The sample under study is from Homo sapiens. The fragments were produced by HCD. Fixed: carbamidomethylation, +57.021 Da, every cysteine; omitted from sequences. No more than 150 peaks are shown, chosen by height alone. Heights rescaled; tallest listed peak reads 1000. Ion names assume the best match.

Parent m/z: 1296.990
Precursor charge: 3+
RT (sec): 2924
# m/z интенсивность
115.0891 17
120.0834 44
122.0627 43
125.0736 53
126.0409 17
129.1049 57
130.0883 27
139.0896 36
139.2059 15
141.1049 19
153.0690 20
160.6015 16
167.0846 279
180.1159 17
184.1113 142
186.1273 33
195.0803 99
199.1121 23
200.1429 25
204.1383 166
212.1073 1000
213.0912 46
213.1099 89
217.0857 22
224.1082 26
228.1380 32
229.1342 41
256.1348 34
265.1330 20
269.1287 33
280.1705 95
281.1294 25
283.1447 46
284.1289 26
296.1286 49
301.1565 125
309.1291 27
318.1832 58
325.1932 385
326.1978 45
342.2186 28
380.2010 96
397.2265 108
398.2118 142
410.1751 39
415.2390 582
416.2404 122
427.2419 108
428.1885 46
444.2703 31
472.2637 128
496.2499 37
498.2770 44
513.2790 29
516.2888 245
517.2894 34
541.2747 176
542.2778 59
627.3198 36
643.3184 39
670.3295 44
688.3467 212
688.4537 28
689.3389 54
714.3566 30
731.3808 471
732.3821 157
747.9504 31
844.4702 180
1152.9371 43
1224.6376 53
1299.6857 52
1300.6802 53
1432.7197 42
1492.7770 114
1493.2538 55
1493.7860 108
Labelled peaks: 541.27 y5-H2O, 1492.78 b26-H2O^2, 542.28 y5-H2O M+1, 1493.25 b26-NH3^2, 120.08 Imm-F, 670.33 y12-H2O^2
Call: FFRVHEPGNGFTLTIKTDPNLFPCNVISQTPNGK[Carbamyl] [55%]
Measured neutral mass: 3887.948 Da